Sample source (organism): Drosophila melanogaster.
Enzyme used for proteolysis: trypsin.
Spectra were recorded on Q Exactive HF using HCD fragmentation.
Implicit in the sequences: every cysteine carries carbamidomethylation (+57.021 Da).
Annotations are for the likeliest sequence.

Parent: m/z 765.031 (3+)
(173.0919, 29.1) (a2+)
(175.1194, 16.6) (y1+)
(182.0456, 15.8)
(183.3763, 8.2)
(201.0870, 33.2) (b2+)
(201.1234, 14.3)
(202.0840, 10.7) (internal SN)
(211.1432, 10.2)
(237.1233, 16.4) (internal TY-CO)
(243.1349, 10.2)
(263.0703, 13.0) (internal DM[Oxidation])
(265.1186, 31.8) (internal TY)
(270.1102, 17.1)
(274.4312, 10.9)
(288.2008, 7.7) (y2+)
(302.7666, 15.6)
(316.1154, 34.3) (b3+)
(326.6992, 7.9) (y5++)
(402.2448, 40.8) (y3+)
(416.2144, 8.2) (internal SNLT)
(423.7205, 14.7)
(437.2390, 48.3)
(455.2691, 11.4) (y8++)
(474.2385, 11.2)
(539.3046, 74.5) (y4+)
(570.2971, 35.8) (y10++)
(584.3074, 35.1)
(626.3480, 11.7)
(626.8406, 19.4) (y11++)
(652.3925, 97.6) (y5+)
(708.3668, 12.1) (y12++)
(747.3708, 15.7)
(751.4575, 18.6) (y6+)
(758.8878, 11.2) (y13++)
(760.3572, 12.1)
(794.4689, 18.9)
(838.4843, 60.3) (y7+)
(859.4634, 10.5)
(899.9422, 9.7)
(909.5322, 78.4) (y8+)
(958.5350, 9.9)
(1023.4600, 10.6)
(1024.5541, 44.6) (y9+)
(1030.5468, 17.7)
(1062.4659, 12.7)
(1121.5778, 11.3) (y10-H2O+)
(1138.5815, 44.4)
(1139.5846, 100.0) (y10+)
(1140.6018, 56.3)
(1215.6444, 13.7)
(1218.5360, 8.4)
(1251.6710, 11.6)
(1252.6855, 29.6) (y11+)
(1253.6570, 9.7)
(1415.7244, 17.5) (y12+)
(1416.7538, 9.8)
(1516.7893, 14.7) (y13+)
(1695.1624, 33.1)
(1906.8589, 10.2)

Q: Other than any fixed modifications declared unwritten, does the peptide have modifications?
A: Affirmative: oxidation on M4 and deamidation on N11.

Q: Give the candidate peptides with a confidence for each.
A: AEDM[Oxidation]SNLTYLN[Deamidated]DASVLHNLR
Confidence: very high
Other possibilities: n/a

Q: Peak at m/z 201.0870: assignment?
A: m/z 201.0870 is assigned as b2+, that is, the first 2 residues (AE), charge 1+.